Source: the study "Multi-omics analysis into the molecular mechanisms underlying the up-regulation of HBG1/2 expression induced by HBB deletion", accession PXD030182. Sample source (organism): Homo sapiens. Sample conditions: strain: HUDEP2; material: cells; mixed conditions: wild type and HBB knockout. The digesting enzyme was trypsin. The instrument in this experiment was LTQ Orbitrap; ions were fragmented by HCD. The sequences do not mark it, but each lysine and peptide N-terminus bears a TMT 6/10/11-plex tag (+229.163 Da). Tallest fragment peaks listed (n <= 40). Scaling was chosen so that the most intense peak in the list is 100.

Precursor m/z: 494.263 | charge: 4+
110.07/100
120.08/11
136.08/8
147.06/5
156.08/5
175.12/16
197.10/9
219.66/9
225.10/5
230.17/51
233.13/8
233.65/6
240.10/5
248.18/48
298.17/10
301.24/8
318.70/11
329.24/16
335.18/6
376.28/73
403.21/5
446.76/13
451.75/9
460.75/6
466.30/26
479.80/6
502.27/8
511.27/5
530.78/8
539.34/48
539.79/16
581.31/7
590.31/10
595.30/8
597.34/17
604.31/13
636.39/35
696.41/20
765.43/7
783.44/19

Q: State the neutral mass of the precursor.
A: Computed: 1973.023 Da. Method: (m/z − 1.00728) × 4.

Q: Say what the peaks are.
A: 110.07 [imm(H)], 136.08 [imm(Y)], 197.10 [internal SH-CO], 225.10 [internal SH], 230.17 [whole tag], 233.65 [b2(2+)], 301.24 [a1], 318.70 [y3(2+)], 329.24 [b1], 376.28 [y1], 403.21 [b9(3+)], 451.75 [b6-H2O(2+)], 460.75 [b6(2+)], 466.30 [b2], 502.27 [b7-H2O(2+)], 511.27 [b7(2+)], 530.78 [b8-H2O(2+)], 539.34 [y2], 539.79 [b8(2+)], 595.30 [b9-H2O(2+)], 597.34 [b3], 604.31 [b9(2+)], 636.39 [y3], 696.41 [b4], 765.43 [b5-H2O], 783.44 [b5]

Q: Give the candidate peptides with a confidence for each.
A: {"VHMVSHTGEMPYK": 0.99}

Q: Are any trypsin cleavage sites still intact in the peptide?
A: No, none.